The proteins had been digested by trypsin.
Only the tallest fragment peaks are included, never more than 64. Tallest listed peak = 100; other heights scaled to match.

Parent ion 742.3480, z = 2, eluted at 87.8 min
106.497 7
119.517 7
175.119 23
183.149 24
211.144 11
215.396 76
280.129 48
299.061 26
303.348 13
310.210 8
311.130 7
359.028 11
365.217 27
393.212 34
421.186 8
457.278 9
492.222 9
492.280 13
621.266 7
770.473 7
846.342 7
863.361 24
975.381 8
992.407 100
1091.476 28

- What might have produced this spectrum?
  [Gln->pyro-Glu]-QAPLVEQNEAMDR, 99%

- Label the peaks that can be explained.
  175.119: y1; 183.149: int PL-CO; 211.144: int PL; 280.129: b3; 310.210: int PLV; 365.217: a4; 393.212: b4; 421.186: y3; 492.222: y4; 492.280: b5; 621.266: y5; 846.342: y7-NH3; 863.361: y7; 975.381: y8-NH3; 992.407: y8; 1091.476: y9